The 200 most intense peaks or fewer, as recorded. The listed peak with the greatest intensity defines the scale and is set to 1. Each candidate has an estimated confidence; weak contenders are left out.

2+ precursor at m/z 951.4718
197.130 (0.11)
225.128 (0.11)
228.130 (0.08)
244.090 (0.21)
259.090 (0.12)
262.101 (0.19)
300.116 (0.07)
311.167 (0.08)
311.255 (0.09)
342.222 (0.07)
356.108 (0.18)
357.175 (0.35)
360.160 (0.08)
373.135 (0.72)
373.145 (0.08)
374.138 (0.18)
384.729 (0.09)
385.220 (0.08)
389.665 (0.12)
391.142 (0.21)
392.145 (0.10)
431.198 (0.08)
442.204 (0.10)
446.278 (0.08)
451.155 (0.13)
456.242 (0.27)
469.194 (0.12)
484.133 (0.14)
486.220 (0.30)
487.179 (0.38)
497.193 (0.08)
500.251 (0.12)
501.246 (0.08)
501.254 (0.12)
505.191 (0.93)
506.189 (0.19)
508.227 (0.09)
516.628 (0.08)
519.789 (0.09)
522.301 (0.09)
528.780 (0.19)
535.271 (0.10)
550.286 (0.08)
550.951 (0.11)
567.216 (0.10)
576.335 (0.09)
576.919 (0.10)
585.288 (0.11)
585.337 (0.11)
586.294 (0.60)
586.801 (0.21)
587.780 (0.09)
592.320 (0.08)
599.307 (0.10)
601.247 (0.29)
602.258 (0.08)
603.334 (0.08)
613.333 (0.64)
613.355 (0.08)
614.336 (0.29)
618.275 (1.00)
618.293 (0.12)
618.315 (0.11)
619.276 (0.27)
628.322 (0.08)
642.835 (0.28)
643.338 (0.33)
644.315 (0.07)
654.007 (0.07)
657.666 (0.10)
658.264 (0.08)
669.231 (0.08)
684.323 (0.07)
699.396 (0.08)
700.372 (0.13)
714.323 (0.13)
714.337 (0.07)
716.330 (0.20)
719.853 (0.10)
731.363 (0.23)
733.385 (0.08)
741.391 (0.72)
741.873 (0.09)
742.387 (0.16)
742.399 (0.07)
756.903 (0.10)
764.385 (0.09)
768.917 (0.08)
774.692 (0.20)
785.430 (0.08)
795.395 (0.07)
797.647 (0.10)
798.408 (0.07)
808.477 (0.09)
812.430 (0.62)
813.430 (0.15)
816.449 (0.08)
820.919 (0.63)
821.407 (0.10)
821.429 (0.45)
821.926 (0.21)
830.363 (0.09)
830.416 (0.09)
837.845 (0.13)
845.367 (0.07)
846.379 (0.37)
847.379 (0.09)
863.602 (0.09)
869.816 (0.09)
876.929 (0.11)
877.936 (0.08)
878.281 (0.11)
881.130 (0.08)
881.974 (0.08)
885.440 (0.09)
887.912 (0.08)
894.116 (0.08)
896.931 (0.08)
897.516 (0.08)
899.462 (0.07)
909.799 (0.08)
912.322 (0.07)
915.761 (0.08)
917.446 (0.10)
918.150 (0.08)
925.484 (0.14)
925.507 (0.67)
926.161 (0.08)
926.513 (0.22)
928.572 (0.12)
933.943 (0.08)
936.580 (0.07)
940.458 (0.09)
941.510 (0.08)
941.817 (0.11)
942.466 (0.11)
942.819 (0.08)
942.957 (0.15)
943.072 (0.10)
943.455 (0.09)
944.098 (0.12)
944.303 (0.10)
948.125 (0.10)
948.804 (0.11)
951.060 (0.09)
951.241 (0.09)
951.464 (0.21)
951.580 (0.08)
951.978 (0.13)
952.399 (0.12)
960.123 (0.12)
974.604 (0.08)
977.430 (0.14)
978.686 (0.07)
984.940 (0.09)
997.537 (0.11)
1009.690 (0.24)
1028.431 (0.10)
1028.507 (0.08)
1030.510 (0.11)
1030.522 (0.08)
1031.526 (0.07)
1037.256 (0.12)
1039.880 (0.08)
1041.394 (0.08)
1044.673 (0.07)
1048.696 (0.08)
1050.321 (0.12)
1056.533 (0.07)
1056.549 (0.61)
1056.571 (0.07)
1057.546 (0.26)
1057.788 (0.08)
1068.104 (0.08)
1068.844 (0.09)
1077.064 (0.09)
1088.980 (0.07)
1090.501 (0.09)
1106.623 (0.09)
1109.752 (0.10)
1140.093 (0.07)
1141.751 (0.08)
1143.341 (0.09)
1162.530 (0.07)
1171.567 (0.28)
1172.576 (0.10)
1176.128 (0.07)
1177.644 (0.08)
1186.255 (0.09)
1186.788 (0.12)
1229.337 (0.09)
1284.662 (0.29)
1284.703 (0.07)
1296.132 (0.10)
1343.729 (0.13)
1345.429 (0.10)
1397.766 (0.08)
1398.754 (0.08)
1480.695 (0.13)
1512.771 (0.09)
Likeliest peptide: DDRLLQALMDILNEEN - 99%
Modified residues: none; Elemental formula: C79H132N22O30S; Monoisotopic mass: 1900.9200 Da; Explained intensity: 54%; Backbone bonds with an ion: 12 of 15; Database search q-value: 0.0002; Measured neutral mass: 1900.929 Da
Matched peaks:
- 262.101: y2
- 391.142: y3
- 505.191: y4
- 618.275: y5
- 731.363: y6
- 846.379: y7
- 977.430: y8
- 1090.501: y9
- 500.251: b4
- 613.333: b5
- 741.391: b6
- 812.430: b7
- 925.507: b8
- 1056.549: b9
- 528.780: b9²⁺
- 1171.567: b10
- 586.294: b10²⁺
- 1284.662: b11
- 642.835: b11²⁺
- 1397.766: b12
- 820.919: b14²⁺
- 885.440: b15²⁺
- 244.090: y2-H2O
- 373.135: y3-H2O
- 487.179: y4-H2O
- 601.247: y5-NH3
- 714.323: y6-NH3
- 795.395: b7-NH3
- 876.929: b15-NH3²⁺
- 585.337: a5
- 897.516: a8
- 942.466: precursor-H2O²⁺
- 942.957: precursor-NH3²⁺
- 951.464: precursor²⁺
- 259.090: int EE
- 357.175: int LNE
- 360.160: int LMD
- 385.220: int DRL
- 431.198: int ALMD
- 456.242: int DILN
- 486.220: int LNEE
- 374.138: y3-H2O M+1
- 392.145: y3 M+1
- 506.189: y4 M+1
- 586.801: b10²⁺ M+1
- 614.336: b5 M+1
- 619.276: y5 M+1
- 643.338: b11²⁺ M+1
- 742.399: b6 M+1
- 813.430: b7 M+1
- 821.429: b14²⁺ M+1
- 821.926: b14²⁺ M+2
- 847.379: y7 M+1
- 926.513: b8 M+1
- 943.455: precursor-NH3²⁺ M+1
- 1057.546: b9 M+1
- 1172.576: b10 M+1

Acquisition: The biological material was derived from Mus musculus. Recorded for this sample: material: pancreas; extract: endogenous peptide extract. Proteolytic digestion was not part of the sample preparation. The data come from timsTOF HT.